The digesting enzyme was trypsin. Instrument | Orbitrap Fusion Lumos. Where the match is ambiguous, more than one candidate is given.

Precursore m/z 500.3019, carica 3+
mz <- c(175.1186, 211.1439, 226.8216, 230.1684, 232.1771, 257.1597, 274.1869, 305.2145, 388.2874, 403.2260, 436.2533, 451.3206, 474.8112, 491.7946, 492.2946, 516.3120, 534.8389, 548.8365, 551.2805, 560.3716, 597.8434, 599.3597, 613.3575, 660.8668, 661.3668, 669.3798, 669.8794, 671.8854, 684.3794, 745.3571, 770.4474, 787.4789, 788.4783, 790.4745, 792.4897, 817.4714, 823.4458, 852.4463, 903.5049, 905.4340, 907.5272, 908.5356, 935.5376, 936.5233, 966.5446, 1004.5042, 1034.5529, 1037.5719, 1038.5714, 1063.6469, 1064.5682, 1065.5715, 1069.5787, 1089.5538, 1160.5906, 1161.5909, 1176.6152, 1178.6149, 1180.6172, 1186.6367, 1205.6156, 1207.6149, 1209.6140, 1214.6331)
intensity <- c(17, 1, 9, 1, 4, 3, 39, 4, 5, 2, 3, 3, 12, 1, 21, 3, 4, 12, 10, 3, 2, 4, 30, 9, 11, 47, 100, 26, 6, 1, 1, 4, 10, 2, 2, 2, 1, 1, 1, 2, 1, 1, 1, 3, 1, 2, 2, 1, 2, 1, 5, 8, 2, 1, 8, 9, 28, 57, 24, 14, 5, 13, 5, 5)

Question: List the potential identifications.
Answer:
1. (+304.21)-MDK(+304.21)IEVR [99%]

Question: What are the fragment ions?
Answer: 175.1186 -> y1, 274.1869 -> y2, 403.2260 -> y3, 516.3120 -> y4, 474.8112 -> y5^2+, 1063.6469 -> y6, 436.2533 -> b1, 551.2805 -> b2, 492.2946 -> b3^2+, 548.8365 -> b4^2+, 613.3575 -> b5^2+, 257.1597 -> y2-17, 305.2145 -> whole tag

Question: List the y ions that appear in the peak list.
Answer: y1, y2, y3, y4, y5 and y6.

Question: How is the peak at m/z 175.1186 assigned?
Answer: m/z 175.1186, ion y1, the last residue (R), charge 1+.